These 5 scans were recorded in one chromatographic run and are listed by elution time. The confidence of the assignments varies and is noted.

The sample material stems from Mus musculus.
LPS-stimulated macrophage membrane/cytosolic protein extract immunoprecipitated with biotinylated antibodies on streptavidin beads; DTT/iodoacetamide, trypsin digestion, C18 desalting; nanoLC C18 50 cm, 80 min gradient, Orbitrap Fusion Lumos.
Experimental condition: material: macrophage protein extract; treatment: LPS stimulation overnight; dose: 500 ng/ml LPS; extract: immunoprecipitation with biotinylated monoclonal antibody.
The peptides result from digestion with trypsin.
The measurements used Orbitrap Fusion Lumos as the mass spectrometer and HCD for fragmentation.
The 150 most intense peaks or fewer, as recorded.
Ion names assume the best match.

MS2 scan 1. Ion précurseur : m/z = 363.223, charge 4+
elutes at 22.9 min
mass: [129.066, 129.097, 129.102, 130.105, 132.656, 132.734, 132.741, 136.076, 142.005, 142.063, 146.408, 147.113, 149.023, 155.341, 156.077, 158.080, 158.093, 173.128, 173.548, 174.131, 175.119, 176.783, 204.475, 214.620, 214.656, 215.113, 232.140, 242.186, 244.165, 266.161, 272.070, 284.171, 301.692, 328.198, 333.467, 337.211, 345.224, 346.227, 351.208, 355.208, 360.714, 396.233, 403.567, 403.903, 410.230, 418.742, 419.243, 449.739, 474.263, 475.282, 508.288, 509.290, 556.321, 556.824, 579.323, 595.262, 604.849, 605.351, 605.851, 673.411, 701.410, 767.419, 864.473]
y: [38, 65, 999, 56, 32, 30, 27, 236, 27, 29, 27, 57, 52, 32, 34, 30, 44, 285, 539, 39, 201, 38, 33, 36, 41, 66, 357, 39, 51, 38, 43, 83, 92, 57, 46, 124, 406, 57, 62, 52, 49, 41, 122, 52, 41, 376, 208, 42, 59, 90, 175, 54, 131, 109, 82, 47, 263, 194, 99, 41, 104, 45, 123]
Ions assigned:
  175.119 y1
  232.140 y2
  345.224 y3
  508.288 y4
  579.323 y5
  556.321 y9^2+
  604.849 y10^2+
  403.567 y10^3+
  242.186 b2
  158.093 y1-NH3
  215.113 y2-NH3
  328.198 y3-NH3
  355.208 PTR internal
  701.410 PTRKFA internal
  136.076 imm. Y
  346.227 y3 13C
  403.903 y10^3+ 13C
  509.290 y4 13C
  556.824 y9^2+ 13C
  605.351 y10^2+ 13C
  605.851 y10^2+ 13C2
Ranked matches: {"LKPTRKFAYLGR": "confident, 98%"}
Calculated monoisotopic mass: 1448.8616 Da | Explained intensity: 41%

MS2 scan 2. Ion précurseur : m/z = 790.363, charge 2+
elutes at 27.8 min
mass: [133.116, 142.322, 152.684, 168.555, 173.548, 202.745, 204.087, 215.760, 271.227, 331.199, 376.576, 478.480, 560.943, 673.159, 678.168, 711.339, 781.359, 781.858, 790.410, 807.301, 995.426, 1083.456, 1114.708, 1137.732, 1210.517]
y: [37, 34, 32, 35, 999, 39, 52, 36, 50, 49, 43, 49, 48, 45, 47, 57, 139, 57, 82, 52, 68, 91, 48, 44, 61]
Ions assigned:
  995.426 y8
  1210.517 y10
  781.359 prec-H2O^2+
  781.858 prec-H2O^2+ 13C
Ranked matches: {"QLQQSDC[+57.0215]QNSLMK": "possible, 60%"}

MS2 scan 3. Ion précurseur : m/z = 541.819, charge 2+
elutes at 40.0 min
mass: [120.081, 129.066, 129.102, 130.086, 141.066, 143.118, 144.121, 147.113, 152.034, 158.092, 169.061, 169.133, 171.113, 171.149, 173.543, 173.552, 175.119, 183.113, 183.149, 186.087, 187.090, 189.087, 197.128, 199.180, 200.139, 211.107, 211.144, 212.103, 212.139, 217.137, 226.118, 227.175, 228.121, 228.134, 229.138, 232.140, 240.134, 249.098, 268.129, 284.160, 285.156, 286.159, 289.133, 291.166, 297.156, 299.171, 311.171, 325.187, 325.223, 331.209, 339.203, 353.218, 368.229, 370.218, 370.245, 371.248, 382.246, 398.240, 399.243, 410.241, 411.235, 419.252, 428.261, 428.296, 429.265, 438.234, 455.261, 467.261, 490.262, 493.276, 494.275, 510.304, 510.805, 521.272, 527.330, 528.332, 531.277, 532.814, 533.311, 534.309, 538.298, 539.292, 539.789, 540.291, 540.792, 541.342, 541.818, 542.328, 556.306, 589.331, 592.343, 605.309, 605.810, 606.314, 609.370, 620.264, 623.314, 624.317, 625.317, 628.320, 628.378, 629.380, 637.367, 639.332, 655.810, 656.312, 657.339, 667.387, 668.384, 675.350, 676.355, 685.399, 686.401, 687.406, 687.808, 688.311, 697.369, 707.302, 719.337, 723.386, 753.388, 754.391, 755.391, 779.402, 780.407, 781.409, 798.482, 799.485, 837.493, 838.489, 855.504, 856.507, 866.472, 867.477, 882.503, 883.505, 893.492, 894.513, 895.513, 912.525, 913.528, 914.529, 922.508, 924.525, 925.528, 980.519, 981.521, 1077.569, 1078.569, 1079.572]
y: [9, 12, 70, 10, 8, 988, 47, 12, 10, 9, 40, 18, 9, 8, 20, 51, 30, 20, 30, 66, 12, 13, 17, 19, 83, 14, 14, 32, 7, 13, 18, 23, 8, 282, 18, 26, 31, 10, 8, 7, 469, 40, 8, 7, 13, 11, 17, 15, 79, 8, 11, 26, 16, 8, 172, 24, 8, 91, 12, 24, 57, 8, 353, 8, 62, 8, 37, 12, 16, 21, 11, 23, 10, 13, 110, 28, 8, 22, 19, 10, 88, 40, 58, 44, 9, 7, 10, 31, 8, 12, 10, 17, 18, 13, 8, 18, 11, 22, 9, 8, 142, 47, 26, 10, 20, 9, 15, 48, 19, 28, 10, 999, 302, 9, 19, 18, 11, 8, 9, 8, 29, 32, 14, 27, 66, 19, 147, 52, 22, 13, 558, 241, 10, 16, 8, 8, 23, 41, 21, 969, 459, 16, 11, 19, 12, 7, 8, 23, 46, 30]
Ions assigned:
  175.119 y1
  628.378 y5
  798.482 y7
  186.087 b2
  285.156 b3
  455.261 b5
  169.061 b2-NH3
  268.129 b3-NH3
  438.234 b5-NH3
  158.092 a2
  532.814 prec-H2O^2+
  541.818 prec^2+
  187.090 b2 13C
  286.159 b3 13C
  629.380 y5 13C
  799.485 y7 13C
Ranked matches: {"QGVVALPKDR": "likely, 75%"}

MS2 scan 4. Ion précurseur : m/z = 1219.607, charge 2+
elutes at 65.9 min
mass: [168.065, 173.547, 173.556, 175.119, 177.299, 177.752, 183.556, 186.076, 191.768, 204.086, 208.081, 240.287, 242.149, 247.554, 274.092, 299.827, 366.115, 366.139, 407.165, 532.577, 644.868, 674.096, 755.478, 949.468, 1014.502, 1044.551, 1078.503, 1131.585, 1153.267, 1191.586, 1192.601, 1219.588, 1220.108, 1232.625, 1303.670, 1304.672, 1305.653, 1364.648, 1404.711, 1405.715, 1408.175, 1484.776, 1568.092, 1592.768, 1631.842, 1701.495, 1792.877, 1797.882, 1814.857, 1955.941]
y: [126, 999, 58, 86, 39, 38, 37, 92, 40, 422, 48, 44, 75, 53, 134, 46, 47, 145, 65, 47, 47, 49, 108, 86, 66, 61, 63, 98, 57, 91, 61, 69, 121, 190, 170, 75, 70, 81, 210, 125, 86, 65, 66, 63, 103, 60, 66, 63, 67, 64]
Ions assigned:
  175.119 y1
  755.478 y7
  1044.551 y9
  1131.585 y10
  1232.625 y11
  1303.670 y12
  1404.711 y13
  1631.842 y15
  242.149 b2
  1304.672 y12 13C
  1405.715 y13 13C
Ranked matches: {"LQLEYC[+57.0215]NLTATSC[+57.0215]EPLASVLR": "probable, 90%"}
Calculated monoisotopic mass: 2437.1981 Da | Explained intensity: 25% | Source protein: Ribonuclease inhibitor (Rnh1, Q91VI7)

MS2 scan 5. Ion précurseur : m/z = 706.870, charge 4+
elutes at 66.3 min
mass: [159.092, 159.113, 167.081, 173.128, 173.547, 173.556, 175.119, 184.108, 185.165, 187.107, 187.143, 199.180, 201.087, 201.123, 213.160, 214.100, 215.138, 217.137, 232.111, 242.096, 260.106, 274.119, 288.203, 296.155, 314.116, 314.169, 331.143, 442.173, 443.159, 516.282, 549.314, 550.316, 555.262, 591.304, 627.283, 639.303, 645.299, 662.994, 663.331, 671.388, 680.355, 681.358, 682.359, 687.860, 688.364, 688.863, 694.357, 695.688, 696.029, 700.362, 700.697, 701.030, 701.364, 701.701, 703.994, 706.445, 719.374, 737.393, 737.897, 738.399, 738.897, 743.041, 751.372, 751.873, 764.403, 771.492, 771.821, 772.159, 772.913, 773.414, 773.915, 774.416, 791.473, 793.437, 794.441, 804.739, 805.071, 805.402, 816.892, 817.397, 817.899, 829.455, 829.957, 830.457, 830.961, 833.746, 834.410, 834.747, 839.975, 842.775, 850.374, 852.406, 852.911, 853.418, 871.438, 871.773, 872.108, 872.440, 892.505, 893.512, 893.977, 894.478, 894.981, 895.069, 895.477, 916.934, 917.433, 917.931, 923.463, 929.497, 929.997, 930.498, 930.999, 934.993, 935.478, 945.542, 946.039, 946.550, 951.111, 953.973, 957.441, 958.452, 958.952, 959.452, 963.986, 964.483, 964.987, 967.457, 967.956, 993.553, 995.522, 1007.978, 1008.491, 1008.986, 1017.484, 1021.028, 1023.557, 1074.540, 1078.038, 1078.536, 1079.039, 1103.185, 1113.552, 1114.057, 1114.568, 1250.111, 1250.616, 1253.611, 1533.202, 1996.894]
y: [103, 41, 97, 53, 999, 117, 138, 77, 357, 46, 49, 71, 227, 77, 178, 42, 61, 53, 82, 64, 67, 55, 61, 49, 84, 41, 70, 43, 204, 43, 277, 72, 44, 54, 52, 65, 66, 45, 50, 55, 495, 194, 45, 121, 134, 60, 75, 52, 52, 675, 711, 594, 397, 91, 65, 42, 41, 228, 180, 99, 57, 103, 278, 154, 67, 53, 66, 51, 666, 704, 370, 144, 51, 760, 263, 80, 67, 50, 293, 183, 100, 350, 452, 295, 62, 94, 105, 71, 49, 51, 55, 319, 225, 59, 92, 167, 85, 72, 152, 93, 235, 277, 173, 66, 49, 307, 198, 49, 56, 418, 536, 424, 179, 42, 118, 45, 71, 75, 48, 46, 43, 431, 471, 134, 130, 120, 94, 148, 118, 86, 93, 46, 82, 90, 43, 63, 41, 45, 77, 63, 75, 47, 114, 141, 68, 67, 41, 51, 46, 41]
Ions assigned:
  187.143 y3^2+
  923.463 y7
  1253.611 y10
  935.478 y15^2+
  963.986 y16^2+
  1078.038 y18^2+
  1113.552 y19^2+
  804.739 y20^3+
  1250.111 y21^2+
  833.746 y21^3+
  871.438 y22^3+
  213.160 b2
  516.282 y4-NH3
  185.165 a2
  159.092 imm. W
  805.071 y20^3+ 13C
  805.402 y20^3+ 13C2
  871.773 y22^3+ 13C
  872.108 y22^3+ 13C2
  872.440 y22^3+ 13C3
  964.483 y16^2+ 13C
  964.987 y16^2+ 13C2
  1078.536 y18^2+ 13C
  1079.039 y18^2+ 13C2
  1114.057 y19^2+ 13C
  1250.616 y21^2+ 13C
Ranked matches: {"LVLSWADLGPDKYLSDKDFQC[+57.0215]LIK": "probable, 90%"}
Calculated monoisotopic mass: 2823.4517 Da | Explained intensity: 11% | Source protein: PX domain-containing protein kinase-like protein (Pxk, Q8BX57)